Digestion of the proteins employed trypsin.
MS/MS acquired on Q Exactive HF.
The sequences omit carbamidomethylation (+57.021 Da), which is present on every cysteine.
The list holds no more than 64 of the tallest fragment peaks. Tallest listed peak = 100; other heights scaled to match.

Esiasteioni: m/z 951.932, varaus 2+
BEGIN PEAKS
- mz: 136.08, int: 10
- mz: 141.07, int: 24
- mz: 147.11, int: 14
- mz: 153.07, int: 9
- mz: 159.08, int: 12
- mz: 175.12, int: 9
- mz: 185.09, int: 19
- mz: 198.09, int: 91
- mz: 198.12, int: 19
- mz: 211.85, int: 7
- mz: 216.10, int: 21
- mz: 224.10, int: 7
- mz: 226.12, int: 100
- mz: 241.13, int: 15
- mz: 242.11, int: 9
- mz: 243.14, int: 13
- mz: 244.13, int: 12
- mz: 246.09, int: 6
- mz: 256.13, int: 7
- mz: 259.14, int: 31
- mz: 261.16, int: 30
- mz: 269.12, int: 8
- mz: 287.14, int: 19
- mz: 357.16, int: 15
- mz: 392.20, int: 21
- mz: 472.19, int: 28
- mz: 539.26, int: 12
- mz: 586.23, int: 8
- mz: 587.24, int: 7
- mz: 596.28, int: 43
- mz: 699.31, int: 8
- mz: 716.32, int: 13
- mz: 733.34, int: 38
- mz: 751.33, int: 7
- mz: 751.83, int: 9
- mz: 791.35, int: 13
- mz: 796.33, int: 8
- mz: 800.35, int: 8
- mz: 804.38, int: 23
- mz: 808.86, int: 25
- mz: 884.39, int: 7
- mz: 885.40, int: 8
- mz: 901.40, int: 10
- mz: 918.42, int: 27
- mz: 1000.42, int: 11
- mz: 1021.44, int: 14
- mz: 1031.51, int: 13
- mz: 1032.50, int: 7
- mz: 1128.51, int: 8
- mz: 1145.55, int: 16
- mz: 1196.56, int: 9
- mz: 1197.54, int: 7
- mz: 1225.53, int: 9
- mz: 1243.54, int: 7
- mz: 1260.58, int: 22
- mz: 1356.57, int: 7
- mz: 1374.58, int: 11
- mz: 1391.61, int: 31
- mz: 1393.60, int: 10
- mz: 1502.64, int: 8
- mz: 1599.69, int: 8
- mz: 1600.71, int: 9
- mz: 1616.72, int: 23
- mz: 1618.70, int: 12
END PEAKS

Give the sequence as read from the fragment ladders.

At charge 2+, a precursor m/z of 951.932 gives a neutral mass of 1901.849 Da.

y-ion series, C-terminus onward, starting at 19.018 (water plus a proton):
y1 147.11: +128.09 = K
y2 261.16: +114.05 = N
y3 392.20: +131.04 = M
y4 539.26: +147.06 = F
y5 596.28: +57.02 = G
y6 733.34: +137.06 = H
y7 804.38: +71.04 = A
y8 918.42: +114.04 = N
y9 1031.51: +113.09 = L/I
y10 1145.55: +114.04 = N
y11 1260.58: +115.03 = D
y12 1391.61: +131.03 = M
y14 1616.72: +225.11 = tentatively P + Q, order unknown
Difference between MH+ and the last y ion: 286.14 = residues not identified by this step

Reading the b ions from the N-terminus, with a proton (1.007) as the start:
b2 159.08: +158.07 = tentatively A + S, or G + T, order unknown
b3 216.10: +57.02 = G
b4 287.14: +71.04 = A

Together the steps give [gap 158.07]GA[gap 225.11]MDNLNAHGFMNK, with each open stretch written as its mass. L = Leu or Ile.

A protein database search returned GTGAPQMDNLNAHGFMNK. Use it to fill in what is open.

- GT: calculated 158.069, observed 158.07
- PQ: calculated 225.111, observed 225.11
Calculated mass 1901.851 Da; observed 1901.849 Da.

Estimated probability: 99%
Labelled peaks:
int PQ	226.12
b3-H2O	198.09
y5	596.28
y6	733.34
a4	259.14
y12	1391.61
y2	261.16
int PQMD	472.19
y8	918.42
y14^2	808.86
b2-H2O	141.07
y14	1616.72
y7	804.38
y11	1260.58
b3	216.10
y3	392.20
b4	287.14
y10	1145.55
int PQM	357.16
y1	147.11
y2-H2O	243.14
y6-NH3	716.32
y9	1031.51
y2-NH3	244.13
b2	159.08
y4	539.26
y12-NH3	1374.58
y8-NH3	901.40
y13-NH3^2	751.83
y14-NH3 M+1	1600.71
int PQMDNL	699.31
y14-NH3	1599.69
y14-NH3^2	800.35
b4-H2O	269.12
y13-NH3	1502.64
int PQMDN	586.23
y10-NH3	1128.51
y13-H2O^2	751.33
y11-NH3	1243.54
int MN	246.09